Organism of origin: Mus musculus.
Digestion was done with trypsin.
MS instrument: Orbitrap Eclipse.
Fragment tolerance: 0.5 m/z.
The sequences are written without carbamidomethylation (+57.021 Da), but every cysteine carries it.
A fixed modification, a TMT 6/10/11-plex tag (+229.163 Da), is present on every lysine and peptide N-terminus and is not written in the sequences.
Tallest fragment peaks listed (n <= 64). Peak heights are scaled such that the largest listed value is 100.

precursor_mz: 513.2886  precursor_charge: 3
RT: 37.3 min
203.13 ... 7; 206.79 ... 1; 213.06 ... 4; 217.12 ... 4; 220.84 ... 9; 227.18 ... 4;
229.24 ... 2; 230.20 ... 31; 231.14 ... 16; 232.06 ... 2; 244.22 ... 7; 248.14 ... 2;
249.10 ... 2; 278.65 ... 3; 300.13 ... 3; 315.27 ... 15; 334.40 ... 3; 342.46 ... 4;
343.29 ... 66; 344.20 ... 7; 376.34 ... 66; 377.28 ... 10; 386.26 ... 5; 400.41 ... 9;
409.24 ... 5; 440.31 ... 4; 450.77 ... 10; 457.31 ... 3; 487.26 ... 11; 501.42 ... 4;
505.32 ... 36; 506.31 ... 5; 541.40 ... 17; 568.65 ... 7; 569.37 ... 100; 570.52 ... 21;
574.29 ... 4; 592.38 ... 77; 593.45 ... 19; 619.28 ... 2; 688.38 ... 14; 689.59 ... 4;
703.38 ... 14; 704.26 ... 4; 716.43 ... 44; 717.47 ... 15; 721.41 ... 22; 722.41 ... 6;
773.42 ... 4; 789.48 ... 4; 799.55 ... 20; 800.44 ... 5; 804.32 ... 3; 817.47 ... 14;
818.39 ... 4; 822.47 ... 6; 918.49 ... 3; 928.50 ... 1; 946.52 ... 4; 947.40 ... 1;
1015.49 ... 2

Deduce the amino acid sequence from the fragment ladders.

Neutral mass 1536.844 Da (precursor m/z 513.2886, 3+).

y series (read from the C-terminus; start 19.018, water plus a proton):
y1 376.34: +357.32 = K(+229.16)
y2 505.32: +128.98 = E
y3 592.38: +87.06 = S
y4 721.41: +129.03 = E
y5 822.47: +101.06 = T
Last y -> MH+ (whole peptide): 715.38 = a gap consistent with E + K(+229.16), after taking off the terminal +229.16

For the b series, read from the N-terminus and start from a proton (1.007):
b1 343.29: +342.28 = L/I with the terminal +229.16
b2 440.31: +97.02 = P
b3 569.37: +129.06 = E
b4 716.43: +147.06 = F
b5 817.47: +101.04 = T
b6 946.52: +129.05 = E
What remains between the final b ion and the whole peptide (MH+, less water)? 573.32 = a gap, not read here

The peptide in the match is LPEFTESEK, at 1536.844 Da by calculation. The masses do not tell L from I, so that choice is not read from the ladders.

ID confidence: 99%
Identified fragments:
b3: 569.37
y3: 592.38
y1: 376.34
b1: 343.29
b4: 716.43
y2: 505.32
y4: 721.41
b3+i: 570.52
b5-H2O: 799.55
y3+i: 593.45
a3: 541.40
a1: 315.27
b4+i: 717.47
b5: 817.47
y4-H2O: 703.38
y2-H2O: 487.26
y1+i: 377.28
b5-H2O^2: 400.41
b2^2: 220.84
y5: 822.47
y4+i: 722.41
y2+i: 506.31
b5-H2O+i: 800.44
b5^2: 409.24
y3-H2O: 574.29
b2: 440.31
b6: 946.52
y4-H2O+i: 704.26
b5+i: 818.39
b6+i: 947.40